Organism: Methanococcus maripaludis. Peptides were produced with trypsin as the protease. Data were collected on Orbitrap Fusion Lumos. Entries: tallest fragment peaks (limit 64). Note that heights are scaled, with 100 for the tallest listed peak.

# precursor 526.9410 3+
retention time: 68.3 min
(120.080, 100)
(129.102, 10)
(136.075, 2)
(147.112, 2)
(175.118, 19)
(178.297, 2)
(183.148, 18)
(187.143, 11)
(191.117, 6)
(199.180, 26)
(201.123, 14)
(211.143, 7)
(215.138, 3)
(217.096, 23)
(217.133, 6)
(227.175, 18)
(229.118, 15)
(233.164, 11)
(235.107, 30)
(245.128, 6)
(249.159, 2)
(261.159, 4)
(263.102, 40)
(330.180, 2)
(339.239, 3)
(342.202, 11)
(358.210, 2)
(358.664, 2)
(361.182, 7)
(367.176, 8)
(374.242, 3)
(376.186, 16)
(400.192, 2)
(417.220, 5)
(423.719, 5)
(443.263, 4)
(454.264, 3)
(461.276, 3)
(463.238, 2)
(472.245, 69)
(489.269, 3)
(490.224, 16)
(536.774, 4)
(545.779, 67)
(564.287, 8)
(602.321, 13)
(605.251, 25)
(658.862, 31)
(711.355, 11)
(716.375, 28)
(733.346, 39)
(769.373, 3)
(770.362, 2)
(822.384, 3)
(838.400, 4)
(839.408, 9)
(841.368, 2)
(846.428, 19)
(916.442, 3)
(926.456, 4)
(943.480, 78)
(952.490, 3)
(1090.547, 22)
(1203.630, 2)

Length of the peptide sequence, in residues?
The peptide is 13 residues long.

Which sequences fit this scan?
  FDLIFPIKDEADR (0.99)

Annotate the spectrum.
imm. F	120.080
y1	175.118
PI-CO internal	183.148
LI-CO internal	199.180
DL-CO internal	201.123
PI internal	211.143
FP-CO internal	217.133
LI internal	227.175
DL internal	229.118
IF-CO internal	233.164
a2	235.107
FP internal	245.128
IF internal	261.159
b2	263.102
PIK internal	339.239
DLI internal	342.202
IFP internal	358.210
y6-NH3(2+)	358.664
y3	361.182
y6(2+)	367.176
LIF internal	374.242
b3	376.186
y7(2+)	423.719
PIKD internal	454.264
a4	461.276
y8-H2O(2+)	463.238
y8(2+)	472.245
b4	489.269
y4	490.224
y9-H2O(2+)	536.774
y9(2+)	545.779
y10(2+)	602.321
y5	605.251
y11(2+)	658.862
y12(2+)	716.375
y6	733.346
y7	846.428
y8-NH3	926.456
y8	943.480
y9	1090.547
y10	1203.630